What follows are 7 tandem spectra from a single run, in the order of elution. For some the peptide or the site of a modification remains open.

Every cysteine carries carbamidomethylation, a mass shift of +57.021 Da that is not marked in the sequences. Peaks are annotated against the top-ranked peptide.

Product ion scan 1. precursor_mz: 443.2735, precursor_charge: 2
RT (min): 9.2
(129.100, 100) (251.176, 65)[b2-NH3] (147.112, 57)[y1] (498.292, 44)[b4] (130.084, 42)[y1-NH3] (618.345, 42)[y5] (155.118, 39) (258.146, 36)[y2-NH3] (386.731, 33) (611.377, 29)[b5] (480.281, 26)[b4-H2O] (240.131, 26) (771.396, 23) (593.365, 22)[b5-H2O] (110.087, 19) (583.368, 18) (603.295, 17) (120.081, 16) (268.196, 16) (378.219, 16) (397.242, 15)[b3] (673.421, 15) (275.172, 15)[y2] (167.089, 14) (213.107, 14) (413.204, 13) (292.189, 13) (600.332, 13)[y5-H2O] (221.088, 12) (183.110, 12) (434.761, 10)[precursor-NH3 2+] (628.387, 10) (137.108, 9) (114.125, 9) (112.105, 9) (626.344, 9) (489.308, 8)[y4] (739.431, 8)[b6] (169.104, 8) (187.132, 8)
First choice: [Delta:H(2)C(2)]-LKETIQK - highly likely
Error: -0.8 ppm
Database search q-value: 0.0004
Order not fixed by the main ion series: L1-K2

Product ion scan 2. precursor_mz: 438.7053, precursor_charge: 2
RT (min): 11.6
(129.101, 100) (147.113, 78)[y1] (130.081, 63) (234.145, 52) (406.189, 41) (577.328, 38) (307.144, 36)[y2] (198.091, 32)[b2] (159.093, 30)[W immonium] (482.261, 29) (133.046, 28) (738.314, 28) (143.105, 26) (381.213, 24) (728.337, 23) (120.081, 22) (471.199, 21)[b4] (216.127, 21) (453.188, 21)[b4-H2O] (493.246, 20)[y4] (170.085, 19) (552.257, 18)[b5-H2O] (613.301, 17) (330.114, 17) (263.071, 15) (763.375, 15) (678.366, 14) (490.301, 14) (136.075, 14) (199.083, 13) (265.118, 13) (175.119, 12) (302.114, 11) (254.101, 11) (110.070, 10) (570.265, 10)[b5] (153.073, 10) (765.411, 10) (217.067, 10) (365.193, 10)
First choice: QS[Dehydrated]WSVCK - highly likely
Error: +0.1 ppm
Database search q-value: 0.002
Order not fixed by the main ion series: Q1-S2

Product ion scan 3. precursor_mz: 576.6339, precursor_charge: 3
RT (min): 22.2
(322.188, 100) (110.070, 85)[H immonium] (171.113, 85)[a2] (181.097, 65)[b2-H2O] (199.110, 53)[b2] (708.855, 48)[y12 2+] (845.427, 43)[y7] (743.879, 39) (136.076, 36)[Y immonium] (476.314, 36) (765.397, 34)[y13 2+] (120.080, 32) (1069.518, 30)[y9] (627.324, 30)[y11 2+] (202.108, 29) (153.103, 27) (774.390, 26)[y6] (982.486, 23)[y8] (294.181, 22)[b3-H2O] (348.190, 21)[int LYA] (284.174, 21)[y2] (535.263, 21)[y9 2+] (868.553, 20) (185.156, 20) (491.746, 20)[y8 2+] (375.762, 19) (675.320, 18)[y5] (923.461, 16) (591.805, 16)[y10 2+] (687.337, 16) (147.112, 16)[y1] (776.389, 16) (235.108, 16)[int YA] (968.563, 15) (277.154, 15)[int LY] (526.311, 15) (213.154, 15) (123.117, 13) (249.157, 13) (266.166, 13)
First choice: [Delta:H(2)C(2)]-ATLYALSHAVNNYHK - more likely than not

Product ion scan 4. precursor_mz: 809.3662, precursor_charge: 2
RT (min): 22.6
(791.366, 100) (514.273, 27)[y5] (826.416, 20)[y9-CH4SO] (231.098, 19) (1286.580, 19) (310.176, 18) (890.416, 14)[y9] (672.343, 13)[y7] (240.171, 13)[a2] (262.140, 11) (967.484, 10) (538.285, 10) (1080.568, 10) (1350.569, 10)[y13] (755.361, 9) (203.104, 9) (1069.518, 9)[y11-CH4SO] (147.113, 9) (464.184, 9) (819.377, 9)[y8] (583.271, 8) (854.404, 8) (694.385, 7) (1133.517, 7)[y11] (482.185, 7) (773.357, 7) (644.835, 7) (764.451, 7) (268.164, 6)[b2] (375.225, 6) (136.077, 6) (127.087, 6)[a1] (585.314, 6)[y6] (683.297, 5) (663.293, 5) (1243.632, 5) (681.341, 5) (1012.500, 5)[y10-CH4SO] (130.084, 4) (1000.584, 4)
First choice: [Delta:H(2)C(2)]-QLGCGWAM[Oxidation]SAPGNAR - highly likely
Error: -0.6 ppm
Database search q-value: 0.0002
Order not fixed by the main ion series: Q1-L2, G3-C4, G5-W6, P11-R15

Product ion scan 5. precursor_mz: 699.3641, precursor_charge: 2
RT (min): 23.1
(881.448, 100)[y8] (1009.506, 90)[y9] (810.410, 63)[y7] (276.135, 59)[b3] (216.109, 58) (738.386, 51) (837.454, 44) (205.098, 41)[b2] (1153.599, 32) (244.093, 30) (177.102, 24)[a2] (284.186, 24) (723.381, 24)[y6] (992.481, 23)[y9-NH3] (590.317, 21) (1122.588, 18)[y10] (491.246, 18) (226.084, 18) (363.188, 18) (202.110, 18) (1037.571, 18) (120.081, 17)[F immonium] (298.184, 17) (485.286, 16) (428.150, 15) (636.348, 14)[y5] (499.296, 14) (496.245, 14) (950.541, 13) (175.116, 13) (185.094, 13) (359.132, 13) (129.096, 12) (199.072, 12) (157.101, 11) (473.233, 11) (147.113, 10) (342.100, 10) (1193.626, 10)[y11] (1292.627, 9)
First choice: GFALQASSGQYIR - almost certain
Error: +2.7 ppm
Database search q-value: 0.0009
Order not fixed by the main ion series: G1-F2, G9-R13

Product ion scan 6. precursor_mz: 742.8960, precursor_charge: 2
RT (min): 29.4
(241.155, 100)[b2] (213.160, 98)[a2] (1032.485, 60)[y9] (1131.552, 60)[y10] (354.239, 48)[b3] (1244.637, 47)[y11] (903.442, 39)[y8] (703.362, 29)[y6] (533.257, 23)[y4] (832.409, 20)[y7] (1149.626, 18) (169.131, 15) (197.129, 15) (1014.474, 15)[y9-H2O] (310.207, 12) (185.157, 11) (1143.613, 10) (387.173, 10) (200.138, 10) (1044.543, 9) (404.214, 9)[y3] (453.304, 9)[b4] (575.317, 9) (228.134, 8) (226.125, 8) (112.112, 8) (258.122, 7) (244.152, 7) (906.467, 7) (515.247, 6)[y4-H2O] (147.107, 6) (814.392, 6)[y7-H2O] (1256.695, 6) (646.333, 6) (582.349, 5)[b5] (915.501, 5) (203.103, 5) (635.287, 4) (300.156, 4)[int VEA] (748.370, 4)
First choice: [Delta:H(2)C(2)]-TLLVEAEGIEQEK - highly likely
Error: +0.3 ppm
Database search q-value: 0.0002
Order not fixed by the main ion series: T1-L2, G8-I9, Q11-K13

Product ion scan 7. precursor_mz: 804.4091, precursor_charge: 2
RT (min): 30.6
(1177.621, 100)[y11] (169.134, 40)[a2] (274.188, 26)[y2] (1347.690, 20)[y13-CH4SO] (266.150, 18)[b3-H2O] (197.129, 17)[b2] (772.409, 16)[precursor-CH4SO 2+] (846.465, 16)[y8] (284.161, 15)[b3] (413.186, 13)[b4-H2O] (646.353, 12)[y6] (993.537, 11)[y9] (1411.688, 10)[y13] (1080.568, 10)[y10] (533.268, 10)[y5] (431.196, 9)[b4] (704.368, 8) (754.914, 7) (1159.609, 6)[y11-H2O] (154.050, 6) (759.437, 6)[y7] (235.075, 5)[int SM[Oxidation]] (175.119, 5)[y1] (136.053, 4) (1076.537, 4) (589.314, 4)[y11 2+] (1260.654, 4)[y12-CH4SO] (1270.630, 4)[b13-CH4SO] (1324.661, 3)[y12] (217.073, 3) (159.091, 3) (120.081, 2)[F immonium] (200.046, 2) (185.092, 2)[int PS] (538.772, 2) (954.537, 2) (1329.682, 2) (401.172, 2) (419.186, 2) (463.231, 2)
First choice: [Delta:H(2)C(2)]-AVSM[Oxidation]PSFSILGSDVR - highly likely
Error: +0.7 ppm
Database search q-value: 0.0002
Order not fixed by the main ion series: A1-V2, G11-D13

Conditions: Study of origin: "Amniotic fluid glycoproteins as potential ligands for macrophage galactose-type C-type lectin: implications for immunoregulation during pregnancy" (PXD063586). In terms of species, the sample is from Homo sapiens. Sample conditions: material: amniotic fluid. enzyme=trypsin. Spectrometer: Orbitrap Exploris 480.